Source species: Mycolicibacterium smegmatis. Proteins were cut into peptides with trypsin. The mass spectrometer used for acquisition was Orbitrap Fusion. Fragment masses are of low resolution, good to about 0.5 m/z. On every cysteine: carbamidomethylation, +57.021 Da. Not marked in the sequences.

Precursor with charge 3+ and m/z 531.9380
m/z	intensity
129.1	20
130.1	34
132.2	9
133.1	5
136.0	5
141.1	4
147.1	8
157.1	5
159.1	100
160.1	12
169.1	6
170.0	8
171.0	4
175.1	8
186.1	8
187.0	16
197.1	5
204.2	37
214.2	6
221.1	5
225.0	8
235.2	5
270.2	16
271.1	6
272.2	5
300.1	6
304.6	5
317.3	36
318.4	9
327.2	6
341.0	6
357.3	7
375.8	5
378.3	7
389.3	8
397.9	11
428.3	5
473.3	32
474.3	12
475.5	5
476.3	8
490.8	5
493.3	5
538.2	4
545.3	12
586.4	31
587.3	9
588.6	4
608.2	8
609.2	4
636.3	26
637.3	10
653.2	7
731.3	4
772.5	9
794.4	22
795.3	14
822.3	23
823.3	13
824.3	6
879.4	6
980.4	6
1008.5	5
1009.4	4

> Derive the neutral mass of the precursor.
1592.792 Da, where the mass equals 3 times (m/z − 1.00728).

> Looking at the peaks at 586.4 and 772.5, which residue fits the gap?
It works out to 186.1, which fits tryptophan (W) (residue mass 186.1).

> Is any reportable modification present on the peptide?
None to report.

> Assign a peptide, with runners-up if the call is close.
GRDFCWWLGVLGK
How sure: 99%

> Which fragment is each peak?
y1 (147.1) | y2 (204.2) | y3 (317.3) | y5 (473.3) | y6 (586.4) | y7 (772.5) | b2 (214.2) | b4 (476.3) | b5 (636.3) | b6 (822.3) | b7 (1008.5) | y1-H2O (129.1) | y1-NH3 (130.1) | b2-NH3 (197.1) | a2 or y2-H2O (186.1) | immonium W (159.1) | y5+i (474.3) | y6+i (587.3) | b5+i (637.3) | b6+i (823.3)